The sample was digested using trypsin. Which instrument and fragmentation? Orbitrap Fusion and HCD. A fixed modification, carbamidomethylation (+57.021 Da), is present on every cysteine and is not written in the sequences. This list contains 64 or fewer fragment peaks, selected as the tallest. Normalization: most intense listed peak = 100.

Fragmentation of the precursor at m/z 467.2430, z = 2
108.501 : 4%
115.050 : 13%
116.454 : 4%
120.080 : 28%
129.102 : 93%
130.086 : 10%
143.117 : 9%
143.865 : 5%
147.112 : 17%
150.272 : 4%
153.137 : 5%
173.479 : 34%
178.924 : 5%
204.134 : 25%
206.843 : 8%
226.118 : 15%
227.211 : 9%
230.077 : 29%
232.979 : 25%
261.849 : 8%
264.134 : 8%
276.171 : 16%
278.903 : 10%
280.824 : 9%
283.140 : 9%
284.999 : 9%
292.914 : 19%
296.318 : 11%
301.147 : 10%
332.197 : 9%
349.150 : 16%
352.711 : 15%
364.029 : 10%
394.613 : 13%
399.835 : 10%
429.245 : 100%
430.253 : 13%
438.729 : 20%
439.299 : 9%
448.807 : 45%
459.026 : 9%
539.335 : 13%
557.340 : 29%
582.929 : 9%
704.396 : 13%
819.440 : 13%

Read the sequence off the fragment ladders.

At charge 2+, a precursor m/z of 467.2430 gives a neutral mass of 932.471 Da.

Starting from water plus a proton (19.018), the y series reads from the C-terminus:
y1 147.112: +128.094 = K
y2 204.134: +57.022 = G
y3 332.197: +128.063 = Q
y4 429.245: +97.048 = P
y5 557.340: +128.095 = K
y6 704.396: +147.056 = F
y7 819.440: +115.044 = D
MH+ exceeds the last y ion by 114.04, corresponding to tentatively N, or G + G

b fragments, read from the N-terminus, starting with one proton (1.007):
b(n) 115.050: +114.043 = tentatively N, or G + G
b(n) 230.077: +115.027 = D

These singly charged ions give only part of the sequence: <114.043>DFKPQGK.

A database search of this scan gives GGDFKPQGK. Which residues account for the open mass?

114.043: GG, 114.043 by calculation
Peptide mass: 932.472 Da (calculated).

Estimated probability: 99%
Assigned peaks:
- y1, 147.112
- y2, 204.134
- y3, 332.197
- y4, 429.245
- y5, 557.340
- y6, 704.396
- y6++, 352.711
- y7, 819.440
- y8++, 438.729
- b2, 115.050
- b3, 230.077
- y1-H2O, 129.102
- y1-NH3, 130.086
- int. PQ, 226.118
- int. FK, 276.171
- int. PQG, 283.140
- imm. F, 120.080